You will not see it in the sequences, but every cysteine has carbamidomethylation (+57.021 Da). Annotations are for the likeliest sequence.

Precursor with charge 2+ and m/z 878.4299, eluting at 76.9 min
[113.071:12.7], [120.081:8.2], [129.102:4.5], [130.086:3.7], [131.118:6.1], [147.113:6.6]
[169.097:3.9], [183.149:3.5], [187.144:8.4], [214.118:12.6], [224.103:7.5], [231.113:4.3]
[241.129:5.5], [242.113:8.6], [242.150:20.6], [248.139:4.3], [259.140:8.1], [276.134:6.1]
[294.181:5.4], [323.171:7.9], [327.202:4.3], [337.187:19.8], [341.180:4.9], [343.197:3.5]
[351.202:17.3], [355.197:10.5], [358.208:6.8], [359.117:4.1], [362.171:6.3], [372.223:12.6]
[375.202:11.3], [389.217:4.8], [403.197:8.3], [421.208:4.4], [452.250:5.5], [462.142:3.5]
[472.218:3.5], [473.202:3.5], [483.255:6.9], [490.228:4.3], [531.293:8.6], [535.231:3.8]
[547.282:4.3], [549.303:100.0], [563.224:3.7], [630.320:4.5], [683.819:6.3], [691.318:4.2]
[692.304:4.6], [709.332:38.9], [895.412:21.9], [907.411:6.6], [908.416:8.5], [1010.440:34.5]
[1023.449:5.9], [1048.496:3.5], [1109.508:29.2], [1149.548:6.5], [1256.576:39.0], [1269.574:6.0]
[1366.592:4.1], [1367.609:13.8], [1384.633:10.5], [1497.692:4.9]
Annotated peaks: 147.113 = y1 +K, 294.181 = y2 +F, 351.202 = y3 +G, 452.250 = y4 +T, 549.303 = y5 +P, 709.332 = y6 +C, 895.412 = y7 +W, 1010.440 = y8 +D, 1109.508 = y9 +V, 1256.576 = y10 +F, 1384.633 = y11 +Q, 259.140 = b2 +R(cit)T, 372.223 = b3 +I, 129.102 = y1-18, 130.086 = y1-17, 531.293 = y5-18, 691.318 = y6-18, 692.304 = y6-17, 1367.609 = y11-17, 683.819 = y11-18^2, 241.129 = b2-18, 242.113 = b2-17, 355.197 = b3-17, 483.255 = b4-17, 630.320 = b5-17, 242.150 = int IQ, 248.139 = int QF-28, 276.134 = int QF, 343.197 = int TIQ, 362.171 = int FVD, 375.202 = int QFV, 389.217 = int IQF, 403.197 = int PTGF, 462.142 = int DWC, 490.228 = int QFVD, 120.081 = Imm-F
Candidate: R(cit)TIQFVDWCPTGFK, 99%
Monoisotopic mass: 1754.8450 Da | Mass error: +0.1 ppm | Explained intensity: 74% | Backbone bonds with an ion: 12 of 13 | Measured neutral mass: 1754.845 Da | Residues whose order the peaks leave open: R1-T2

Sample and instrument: The sample comes from Homo sapiens. Sample conditions: clinical group: histologically normal; time: adult; material: retina; extract: basic reversed-phase peptide fractionation; method: basic reversed-phase fractionation, LTQ Orbitrap Elite; fraction: 23. Digestion was done with trypsin. Which fragmentation method? HCD.